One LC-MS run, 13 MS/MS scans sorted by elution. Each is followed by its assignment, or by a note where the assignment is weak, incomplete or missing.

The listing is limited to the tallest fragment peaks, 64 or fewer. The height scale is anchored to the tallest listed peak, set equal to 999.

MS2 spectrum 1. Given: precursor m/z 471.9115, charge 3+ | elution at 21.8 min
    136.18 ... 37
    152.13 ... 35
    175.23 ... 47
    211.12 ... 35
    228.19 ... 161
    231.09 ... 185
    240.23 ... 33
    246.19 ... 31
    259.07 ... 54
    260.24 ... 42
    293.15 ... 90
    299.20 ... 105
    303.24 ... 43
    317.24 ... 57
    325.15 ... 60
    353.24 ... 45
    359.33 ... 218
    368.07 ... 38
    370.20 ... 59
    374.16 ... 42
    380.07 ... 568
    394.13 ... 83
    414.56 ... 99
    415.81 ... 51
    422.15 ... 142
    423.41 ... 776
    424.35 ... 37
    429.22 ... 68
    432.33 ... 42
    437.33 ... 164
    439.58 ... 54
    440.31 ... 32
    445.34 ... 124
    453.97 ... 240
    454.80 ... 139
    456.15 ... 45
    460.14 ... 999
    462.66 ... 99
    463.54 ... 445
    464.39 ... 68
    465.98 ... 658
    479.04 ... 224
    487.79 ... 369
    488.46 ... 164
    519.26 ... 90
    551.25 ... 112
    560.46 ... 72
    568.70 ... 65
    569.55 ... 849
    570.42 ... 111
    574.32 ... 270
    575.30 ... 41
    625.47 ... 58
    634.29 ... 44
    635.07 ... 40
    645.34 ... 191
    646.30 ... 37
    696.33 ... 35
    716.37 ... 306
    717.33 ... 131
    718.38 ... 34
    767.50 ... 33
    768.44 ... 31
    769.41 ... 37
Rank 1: EFYEKPTSERK
How sure: 0.99
Alternatives: -
Monoisotopic mass: 1412.6936 Da
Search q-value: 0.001
Order not fixed by the main ion series: E1-F2, P6-T7, R10-K11
Fragment ions: 303.24 -> y2, 432.33 -> y3, 519.26 -> y4, 359.33 -> y6++, 423.41 -> y7++, 487.79 -> y8++, 569.55 -> y9++, 380.07 -> y9+++, 440.31 -> b3, 259.07 -> b2-H2O, 422.15 -> b3-H2O, 551.25 -> b4-H2O, 465.98 -> p-H2O+++, 136.18 -> imm(Y)

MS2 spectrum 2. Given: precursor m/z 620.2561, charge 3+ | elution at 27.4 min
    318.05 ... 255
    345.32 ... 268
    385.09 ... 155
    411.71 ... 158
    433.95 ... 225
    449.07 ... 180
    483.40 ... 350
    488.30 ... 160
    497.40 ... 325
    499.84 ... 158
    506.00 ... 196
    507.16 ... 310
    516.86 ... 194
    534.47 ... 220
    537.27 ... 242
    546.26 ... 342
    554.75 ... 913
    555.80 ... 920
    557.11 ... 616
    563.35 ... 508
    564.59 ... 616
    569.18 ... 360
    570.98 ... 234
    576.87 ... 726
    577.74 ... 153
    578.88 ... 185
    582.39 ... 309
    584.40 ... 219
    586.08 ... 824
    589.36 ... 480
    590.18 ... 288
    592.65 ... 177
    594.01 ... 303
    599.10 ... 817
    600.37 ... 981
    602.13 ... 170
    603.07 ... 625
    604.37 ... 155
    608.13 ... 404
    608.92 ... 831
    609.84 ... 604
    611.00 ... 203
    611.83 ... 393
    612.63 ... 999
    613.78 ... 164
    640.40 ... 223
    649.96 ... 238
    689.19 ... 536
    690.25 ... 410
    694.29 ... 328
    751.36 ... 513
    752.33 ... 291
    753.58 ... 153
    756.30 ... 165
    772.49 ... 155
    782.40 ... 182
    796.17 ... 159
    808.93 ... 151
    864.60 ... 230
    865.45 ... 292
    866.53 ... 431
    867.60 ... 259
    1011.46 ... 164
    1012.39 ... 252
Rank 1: SC[Carbamidomethyl]REGVC[Carbamidomethyl]GSDGMNMNGK
How sure: 0.99
Alternatives: -
Monoisotopic mass: 1857.7226 Da
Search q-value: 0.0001
Order not fixed by the main ion series: S1-V6, G8-S9, N15-K17
Fragment ions: 318.05 -> y3, 449.07 -> y4, 563.35 -> y5, 694.29 -> y6, 751.36 -> y7, 866.53 -> y8, 433.95 -> y8++, 506.00 -> y10++, 586.08 -> y11++, 689.19 -> b6, 345.32 -> b6++, 497.40 -> b9++, 554.75 -> b10++, 488.30 -> b9-H2O++, 752.33 -> y7 M+1, 867.60 -> y8 M+1

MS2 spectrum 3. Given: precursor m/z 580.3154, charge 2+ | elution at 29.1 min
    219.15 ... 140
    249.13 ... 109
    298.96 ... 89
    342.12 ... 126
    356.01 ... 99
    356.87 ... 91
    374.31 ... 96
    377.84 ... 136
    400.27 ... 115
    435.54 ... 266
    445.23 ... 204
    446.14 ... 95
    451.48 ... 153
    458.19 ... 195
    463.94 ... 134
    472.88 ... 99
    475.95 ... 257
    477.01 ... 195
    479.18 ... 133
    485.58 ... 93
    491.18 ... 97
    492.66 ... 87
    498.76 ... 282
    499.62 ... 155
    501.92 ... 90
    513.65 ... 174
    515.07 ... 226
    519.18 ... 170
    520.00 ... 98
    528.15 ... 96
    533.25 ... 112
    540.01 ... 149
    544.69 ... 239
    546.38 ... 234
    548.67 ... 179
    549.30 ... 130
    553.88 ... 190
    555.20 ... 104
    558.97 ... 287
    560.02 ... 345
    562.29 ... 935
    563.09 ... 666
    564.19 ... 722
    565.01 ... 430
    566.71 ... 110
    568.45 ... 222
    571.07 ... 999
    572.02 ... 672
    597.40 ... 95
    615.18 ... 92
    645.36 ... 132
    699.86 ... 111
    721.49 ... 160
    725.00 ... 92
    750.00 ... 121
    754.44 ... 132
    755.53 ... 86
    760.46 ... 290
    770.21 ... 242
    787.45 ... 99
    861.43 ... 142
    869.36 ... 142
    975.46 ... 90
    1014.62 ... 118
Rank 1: IANTDVTAQAR
How sure: 0.99
Alternatives: -
Monoisotopic mass: 1158.5993 Da
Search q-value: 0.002
Order not fixed by the main ion series: I1-A2, Q9-R11
Fragment ions: 374.31 -> y3, 445.23 -> y4, 546.38 -> y5, 645.36 -> y6, 760.46 -> y7, 861.43 -> y8, 975.46 -> y9, 400.27 -> b4, 597.40 -> b6-NH3, 571.07 -> p-H2O++

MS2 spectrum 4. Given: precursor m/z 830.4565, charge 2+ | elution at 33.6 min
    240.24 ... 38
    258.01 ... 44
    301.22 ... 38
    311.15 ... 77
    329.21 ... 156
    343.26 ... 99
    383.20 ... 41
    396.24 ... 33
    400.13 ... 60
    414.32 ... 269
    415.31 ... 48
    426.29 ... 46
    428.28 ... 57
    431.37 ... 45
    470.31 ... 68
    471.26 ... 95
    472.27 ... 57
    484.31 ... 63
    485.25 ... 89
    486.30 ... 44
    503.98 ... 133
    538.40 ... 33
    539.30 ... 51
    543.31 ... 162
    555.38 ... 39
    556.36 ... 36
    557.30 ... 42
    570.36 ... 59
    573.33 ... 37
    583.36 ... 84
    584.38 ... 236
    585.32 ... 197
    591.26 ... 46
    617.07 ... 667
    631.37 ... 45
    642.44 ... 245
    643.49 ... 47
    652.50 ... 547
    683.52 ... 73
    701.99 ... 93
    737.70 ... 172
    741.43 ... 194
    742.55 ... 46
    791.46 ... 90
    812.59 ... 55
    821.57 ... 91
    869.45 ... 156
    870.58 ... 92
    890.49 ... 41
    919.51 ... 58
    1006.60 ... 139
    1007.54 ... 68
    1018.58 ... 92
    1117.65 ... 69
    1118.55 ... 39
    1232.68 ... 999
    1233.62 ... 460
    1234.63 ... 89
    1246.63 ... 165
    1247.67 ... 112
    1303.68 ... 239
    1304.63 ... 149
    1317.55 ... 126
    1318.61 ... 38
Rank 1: VSAVAPEHQVVEAPAR
How sure: 0.99
Alternatives: -
Monoisotopic mass: 1658.8740 Da
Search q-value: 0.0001
Order not fixed by the main ion series: V1-S2, P6-E7, P14-R16
Fragment ions: 343.26 -> y3, 414.32 -> y4, 543.31 -> y5, 642.44 -> y6, 741.43 -> y7, 869.45 -> y8, 1006.60 -> y9, 503.98 -> y9++, 1232.68 -> y11, 617.07 -> y11++, 1303.68 -> y12, 652.50 -> y12++, 701.99 -> y13++, 737.70 -> y14++, 428.28 -> b5, 791.46 -> b8, 919.51 -> b9, 1018.58 -> b10, 1246.63 -> b12, 426.29 -> y8-H2O++, 240.24 -> b3-H2O, 329.21 -> a4, 821.57 -> p-H2O++, 415.31 -> y4 M+1, 643.49 -> y6 M+1, 742.55 -> y7 M+1, 870.58 -> y8 M+1, 1007.54 -> y9 M+1, 1233.62 -> y11 M+1, 1247.67 -> b12 M+1, 1304.63 -> y12 M+1

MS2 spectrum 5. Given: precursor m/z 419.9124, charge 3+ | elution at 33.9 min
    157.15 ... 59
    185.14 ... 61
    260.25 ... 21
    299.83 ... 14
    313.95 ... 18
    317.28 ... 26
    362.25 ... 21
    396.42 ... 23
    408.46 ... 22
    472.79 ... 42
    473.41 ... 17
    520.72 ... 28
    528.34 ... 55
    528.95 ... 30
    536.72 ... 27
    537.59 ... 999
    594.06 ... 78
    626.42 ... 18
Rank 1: ALEEAGAKVELK
How sure: 0.90
Alternatives: -
Monoisotopic mass: 1256.6976 Da
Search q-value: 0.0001
Order not fixed by the main ion series: A5-E10, L11-K12
Fragment ions: 260.25 -> y2, 408.46 -> y8++, 472.79 -> y9++, 537.59 -> y10++, 594.06 -> y11++, 396.42 -> y11+++, 185.14 -> b2, 528.34 -> y10-H2O++, 157.15 -> a2

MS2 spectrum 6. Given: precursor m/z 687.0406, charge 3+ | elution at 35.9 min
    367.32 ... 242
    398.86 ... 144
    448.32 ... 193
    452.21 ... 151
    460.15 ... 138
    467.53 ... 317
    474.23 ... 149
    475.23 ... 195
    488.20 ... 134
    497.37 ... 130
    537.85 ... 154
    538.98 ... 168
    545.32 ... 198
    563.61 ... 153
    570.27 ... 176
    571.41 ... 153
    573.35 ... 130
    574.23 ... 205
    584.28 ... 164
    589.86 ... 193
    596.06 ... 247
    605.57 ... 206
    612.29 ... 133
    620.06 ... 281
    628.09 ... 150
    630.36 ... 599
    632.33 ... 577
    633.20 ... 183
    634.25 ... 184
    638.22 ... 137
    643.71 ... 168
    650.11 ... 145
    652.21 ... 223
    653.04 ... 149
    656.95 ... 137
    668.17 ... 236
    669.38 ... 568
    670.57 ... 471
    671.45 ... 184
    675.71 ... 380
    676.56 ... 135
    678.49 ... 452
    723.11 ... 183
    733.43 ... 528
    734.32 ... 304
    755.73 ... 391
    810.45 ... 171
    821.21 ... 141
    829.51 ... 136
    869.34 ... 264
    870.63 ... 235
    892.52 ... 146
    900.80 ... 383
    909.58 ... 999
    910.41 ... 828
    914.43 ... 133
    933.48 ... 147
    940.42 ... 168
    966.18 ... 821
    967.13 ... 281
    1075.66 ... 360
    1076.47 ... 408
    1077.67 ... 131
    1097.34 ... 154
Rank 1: KIAEENAIAADSITGTGKGGR
How sure: 0.50
Alternatives: KIAEENALAADSITGTGKGGR (prob. 0.50)
Fragment ions for the first candidate: 474.23 -> y5, 632.33 -> y7, 733.43 -> y8, 367.32 -> y8++, 933.48 -> y10, 467.53 -> y10++, 596.06 -> y13++, 909.58 -> y19++, 966.18 -> y20++, 869.34 -> b8, 940.42 -> b9, 914.43 -> b19++, 633.20 -> y7 M+1, 734.32 -> y8 M+1

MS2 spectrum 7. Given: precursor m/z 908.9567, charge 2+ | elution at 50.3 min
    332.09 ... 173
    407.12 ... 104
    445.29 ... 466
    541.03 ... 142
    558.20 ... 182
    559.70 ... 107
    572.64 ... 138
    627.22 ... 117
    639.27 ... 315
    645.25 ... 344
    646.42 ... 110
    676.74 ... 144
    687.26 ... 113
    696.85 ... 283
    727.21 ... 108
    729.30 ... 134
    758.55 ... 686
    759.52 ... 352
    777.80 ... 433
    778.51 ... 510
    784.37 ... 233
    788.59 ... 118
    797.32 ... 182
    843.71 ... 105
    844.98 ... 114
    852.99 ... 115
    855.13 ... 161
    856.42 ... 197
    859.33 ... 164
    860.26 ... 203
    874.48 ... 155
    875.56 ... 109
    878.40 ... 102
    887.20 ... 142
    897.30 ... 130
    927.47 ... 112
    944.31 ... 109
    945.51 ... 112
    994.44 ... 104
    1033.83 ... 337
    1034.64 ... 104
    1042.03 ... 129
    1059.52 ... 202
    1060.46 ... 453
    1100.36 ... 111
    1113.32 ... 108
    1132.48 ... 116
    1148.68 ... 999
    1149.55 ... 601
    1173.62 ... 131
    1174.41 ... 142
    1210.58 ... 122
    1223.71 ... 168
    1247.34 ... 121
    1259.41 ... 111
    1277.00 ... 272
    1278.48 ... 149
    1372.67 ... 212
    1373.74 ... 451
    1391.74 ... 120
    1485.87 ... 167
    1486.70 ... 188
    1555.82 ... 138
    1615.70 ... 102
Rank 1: VYYDKDC[Carbamidomethyl]DLSIIQGK
How sure: 0.99
Alternatives: -
Monoisotopic mass: 1815.8713 Da
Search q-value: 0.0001
Order not fixed by the main ion series: V1-Y2, Q13-K15
Fragment ions: 332.09 -> y3, 445.29 -> y4, 558.20 -> y5, 645.25 -> y6, 758.55 -> y7, 1033.83 -> y9, 1148.68 -> y10, 639.27 -> y11++, 1391.74 -> y12, 777.80 -> y13++, 784.37 -> b6, 944.31 -> b7, 1059.52 -> b8, 1259.41 -> b10, 1372.67 -> b11, 1485.87 -> b12, 927.47 -> b7-NH3, 646.42 -> y6 M+1, 759.52 -> y7 M+1, 1034.64 -> y9 M+1, 1149.55 -> y10 M+1, 1486.70 -> b12 M+1

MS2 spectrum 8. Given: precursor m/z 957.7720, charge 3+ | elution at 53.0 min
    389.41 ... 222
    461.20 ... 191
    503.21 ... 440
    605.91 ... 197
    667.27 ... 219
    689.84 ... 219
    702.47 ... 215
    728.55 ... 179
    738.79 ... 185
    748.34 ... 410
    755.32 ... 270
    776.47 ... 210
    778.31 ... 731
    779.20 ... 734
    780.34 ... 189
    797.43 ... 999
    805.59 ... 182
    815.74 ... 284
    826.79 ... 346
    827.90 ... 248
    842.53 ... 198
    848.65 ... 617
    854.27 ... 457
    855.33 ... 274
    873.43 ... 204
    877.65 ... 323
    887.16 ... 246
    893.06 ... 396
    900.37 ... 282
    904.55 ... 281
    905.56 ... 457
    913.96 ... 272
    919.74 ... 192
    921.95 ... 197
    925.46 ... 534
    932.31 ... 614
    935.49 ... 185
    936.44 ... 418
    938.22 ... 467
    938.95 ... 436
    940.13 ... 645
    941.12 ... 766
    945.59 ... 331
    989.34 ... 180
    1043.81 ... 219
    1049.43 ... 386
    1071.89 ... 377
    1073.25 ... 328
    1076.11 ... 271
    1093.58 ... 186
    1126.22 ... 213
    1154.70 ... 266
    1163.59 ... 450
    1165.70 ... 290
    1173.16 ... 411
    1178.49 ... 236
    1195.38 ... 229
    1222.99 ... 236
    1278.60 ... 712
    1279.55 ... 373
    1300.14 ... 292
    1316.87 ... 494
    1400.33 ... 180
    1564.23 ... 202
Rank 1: KEPAPEPVAEVC[Carbamidomethyl]ADVDNDGVC[Carbamidomethyl]DNVDR picked at isotope +1
How sure: 0.90
Alternatives: -
Monoisotopic mass: 2869.2495 Da
Order not fixed by the main ion series: K1-A4, P5-V8, E10-A13, D14-V15, D18-G19, C21-D22, V24-R26
Fragment ions: 389.41 -> y3, 503.21 -> y4, 778.31 -> y6, 877.65 -> y7, 1049.43 -> y9, 1163.59 -> y10, 1278.60 -> y11, 1222.99 -> y22++, 848.65 -> b8, 919.74 -> b9, 689.84 -> b13++, 854.27 -> b16++, 1165.70 -> y21-H2O++, 1279.55 -> y11 M+1

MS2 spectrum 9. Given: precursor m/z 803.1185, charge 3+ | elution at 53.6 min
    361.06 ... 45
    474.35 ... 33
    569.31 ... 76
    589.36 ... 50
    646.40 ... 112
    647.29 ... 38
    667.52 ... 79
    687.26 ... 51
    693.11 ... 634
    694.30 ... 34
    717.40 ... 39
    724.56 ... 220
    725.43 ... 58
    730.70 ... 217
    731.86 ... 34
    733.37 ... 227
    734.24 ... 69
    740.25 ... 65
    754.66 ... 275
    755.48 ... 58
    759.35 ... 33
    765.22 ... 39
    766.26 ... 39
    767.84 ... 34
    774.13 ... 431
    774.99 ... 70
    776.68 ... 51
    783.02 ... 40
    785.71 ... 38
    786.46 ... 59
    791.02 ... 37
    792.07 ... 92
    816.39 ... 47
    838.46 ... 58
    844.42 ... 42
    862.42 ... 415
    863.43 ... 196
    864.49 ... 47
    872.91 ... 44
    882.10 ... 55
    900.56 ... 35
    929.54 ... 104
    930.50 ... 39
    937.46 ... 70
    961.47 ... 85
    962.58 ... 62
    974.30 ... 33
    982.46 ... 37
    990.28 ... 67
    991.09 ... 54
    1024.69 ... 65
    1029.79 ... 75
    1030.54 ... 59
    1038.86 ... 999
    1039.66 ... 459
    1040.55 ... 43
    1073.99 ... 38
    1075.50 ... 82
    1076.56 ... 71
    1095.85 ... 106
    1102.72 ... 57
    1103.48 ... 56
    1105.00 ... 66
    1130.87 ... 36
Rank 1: AFLPGSLVDVRPVRDTTHLEGK
How sure: 0.90
Alternatives: -
Monoisotopic mass: 2406.3019 Da
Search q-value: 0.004
Order not fixed by the main ion series: A1-F2, S6-T16, T17-E20, G21-K22
Fragment ions: 961.47 -> y17++, 990.28 -> y18++, 1038.86 -> y19++, 693.11 -> y19+++, 730.70 -> y20+++, 862.42 -> b16++, 1102.72 -> b20++, 724.56 -> y20-H2O+++, 754.66 -> y13++ or b14++

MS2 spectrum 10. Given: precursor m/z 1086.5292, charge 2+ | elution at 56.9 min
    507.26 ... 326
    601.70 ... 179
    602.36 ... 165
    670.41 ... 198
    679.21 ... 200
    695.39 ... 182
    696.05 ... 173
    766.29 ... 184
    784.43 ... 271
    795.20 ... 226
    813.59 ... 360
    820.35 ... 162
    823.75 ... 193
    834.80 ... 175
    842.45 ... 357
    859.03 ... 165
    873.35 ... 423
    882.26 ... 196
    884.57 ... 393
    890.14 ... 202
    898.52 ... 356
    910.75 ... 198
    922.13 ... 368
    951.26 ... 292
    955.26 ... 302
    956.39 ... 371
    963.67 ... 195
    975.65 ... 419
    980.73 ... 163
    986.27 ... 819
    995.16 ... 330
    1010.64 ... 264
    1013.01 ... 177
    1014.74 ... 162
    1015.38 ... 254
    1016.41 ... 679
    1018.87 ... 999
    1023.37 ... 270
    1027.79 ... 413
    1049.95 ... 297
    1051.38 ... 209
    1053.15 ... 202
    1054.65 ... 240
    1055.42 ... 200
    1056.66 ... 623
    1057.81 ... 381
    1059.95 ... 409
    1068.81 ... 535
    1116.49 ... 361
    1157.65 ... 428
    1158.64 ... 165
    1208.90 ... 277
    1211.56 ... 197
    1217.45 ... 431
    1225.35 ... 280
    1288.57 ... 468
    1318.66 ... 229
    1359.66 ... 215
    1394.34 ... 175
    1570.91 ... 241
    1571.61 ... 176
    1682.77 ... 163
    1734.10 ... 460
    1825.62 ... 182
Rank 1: FVIKNPNAATTC[Carbamidomethyl]GC[Carbamidomethyl]GQSFSI
How sure: 0.90
Alternatives: -
Monoisotopic mass: 2171.0140 Da
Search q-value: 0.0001
Order not fixed by the main ion series: I3-N5, P6-N7, C12-I20
Fragment ions: 1015.38 -> y9, 1116.49 -> y10, 1217.45 -> y11, 1288.57 -> y12, 1359.66 -> y13, 963.67 -> y18++, 1013.01 -> y19++, 602.36 -> b5, 813.59 -> b7, 884.57 -> b8, 1056.66 -> b10, 1157.65 -> b11, 1057.81 -> b10 M+1, 1158.64 -> b11 M+1

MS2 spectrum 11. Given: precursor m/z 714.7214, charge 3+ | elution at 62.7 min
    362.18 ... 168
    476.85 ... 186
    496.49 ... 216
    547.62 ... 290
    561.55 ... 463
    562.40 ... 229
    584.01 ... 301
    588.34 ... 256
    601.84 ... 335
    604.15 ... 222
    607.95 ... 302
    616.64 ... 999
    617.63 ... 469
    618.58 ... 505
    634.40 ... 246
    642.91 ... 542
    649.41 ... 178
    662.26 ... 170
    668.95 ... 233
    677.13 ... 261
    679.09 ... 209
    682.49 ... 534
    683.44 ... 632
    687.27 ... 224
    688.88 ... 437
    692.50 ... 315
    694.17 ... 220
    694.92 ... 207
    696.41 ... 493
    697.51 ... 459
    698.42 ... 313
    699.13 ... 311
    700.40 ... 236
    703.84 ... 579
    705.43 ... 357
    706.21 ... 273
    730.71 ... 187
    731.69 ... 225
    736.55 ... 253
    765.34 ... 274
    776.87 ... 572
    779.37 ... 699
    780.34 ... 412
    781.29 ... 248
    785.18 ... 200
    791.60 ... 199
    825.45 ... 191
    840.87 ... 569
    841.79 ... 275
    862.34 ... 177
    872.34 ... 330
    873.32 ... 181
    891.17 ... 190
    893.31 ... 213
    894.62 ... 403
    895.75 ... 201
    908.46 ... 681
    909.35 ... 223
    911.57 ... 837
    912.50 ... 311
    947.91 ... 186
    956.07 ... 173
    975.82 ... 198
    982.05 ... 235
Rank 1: EGVQRDLLPLIEGC[Carbamidomethyl]TVNTK
How sure: 0.90
Alternatives: -
Monoisotopic mass: 2141.1151 Da
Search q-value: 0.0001
Order not fixed by the main ion series: E1-L8, P9-L10, G13-V16, T18-K19
Fragment ions: 362.18 -> y3, 779.37 -> y7, 908.46 -> y8, 616.64 -> y11++, 911.57 -> b8, 561.55 -> b10++, 682.49 -> b12++, 891.17 -> b16++, 947.91 -> b17++, 780.34 -> y7 M+1, 909.35 -> y8 M+1, 912.50 -> b8 M+1

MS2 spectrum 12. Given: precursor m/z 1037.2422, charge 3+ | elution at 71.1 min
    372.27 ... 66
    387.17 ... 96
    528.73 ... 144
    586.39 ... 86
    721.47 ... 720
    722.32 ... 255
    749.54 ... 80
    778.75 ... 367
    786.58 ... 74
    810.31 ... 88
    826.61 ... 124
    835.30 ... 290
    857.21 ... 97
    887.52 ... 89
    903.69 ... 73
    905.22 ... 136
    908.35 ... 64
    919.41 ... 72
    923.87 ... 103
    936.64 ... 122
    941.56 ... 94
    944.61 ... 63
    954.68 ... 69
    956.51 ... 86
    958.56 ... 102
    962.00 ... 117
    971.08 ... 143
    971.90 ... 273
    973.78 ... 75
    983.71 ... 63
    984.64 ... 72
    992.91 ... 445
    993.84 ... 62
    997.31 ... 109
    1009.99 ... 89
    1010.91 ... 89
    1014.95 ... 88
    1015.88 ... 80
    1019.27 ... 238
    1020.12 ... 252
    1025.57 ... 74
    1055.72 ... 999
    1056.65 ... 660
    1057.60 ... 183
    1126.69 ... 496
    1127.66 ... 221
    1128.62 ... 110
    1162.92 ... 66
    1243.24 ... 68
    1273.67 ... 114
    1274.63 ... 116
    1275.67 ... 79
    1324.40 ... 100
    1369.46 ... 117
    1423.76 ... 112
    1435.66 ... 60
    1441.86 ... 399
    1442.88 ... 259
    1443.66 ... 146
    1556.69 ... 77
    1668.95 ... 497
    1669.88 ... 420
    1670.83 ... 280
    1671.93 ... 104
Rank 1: IIQQIEAEQMNKEIPAFAPGDTVIVQVK
How sure: 0.45
Alternatives: IIQQLEAEQMNKEIPAFAPGDTVIVQVK (prob. 0.45)
Fragment ions for the first candidate: 586.39 -> y5, 786.58 -> y7, 958.56 -> y9, 1055.72 -> y10, 1126.69 -> y11, 1273.67 -> y12, 1441.86 -> y14, 721.47 -> y14++, 962.00 -> y26+++, 1668.95 -> b14, 835.30 -> b14++, 992.91 -> b17++, 1162.92 -> b21++, 941.56 -> y9-NH3, 954.68 -> y18-H2O++, 983.71 -> b17-H2O++, 1019.27 -> b18-H2O++, 1025.57 -> a9, 1423.76 -> b26-H2O++ or y14-H2O, 1056.65 -> y10 M+1, 1127.66 -> y11 M+1, 1442.88 -> y14 M+1, 1669.88 -> b14 M+1

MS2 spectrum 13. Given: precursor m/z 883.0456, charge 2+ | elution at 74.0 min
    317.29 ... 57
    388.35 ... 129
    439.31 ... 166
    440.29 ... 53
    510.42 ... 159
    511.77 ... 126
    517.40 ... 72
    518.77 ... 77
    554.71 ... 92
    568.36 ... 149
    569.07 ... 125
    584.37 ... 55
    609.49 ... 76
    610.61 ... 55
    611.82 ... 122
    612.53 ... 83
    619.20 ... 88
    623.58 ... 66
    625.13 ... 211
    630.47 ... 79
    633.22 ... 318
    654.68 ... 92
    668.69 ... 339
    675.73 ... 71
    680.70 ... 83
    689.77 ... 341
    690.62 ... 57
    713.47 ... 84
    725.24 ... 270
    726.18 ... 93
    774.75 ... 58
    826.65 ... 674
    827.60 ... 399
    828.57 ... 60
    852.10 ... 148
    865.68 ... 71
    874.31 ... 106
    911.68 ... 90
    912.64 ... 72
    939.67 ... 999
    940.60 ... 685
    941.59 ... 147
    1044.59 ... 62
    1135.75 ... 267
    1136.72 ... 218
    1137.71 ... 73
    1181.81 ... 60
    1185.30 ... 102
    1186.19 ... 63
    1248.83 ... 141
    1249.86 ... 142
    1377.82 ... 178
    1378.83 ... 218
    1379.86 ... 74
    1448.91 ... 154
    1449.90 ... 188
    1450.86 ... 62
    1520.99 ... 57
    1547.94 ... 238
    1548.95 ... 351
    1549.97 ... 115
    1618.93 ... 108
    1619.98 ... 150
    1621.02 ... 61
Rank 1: ISNIRELLPVLEAVAK
How sure: 0.99
Alternatives: -
Monoisotopic mass: 1764.0509 Da
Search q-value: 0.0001
Order not fixed by the main ion series: I1-R5, L8-V10
Fragment ions: 317.29 -> y3, 388.35 -> y4, 517.40 -> y5, 630.47 -> y6, 939.67 -> y9, 1181.81 -> y11, 584.37 -> b5, 713.47 -> b6, 1135.75 -> b10, 568.36 -> b10++, 1248.83 -> b11, 625.13 -> b11++, 1377.82 -> b12, 689.77 -> b12++, 1448.91 -> b13, 1547.94 -> b14, 1618.93 -> b15, 612.53 -> y6-H2O, 911.68 -> a8, 874.31 -> p-H2O++, 940.60 -> y9 M+1, 1136.72 -> b10 M+1

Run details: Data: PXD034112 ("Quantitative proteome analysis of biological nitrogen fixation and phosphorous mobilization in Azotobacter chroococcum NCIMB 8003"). Recorded for this sample: organism: Azotobacter chroococcum; strain: NCIMB 8003; material: cells. The protein sample was treated with trypsin for digestion. Measured on Orbitrap Fusion (CID). Fragment tolerance: 0.5 m/z.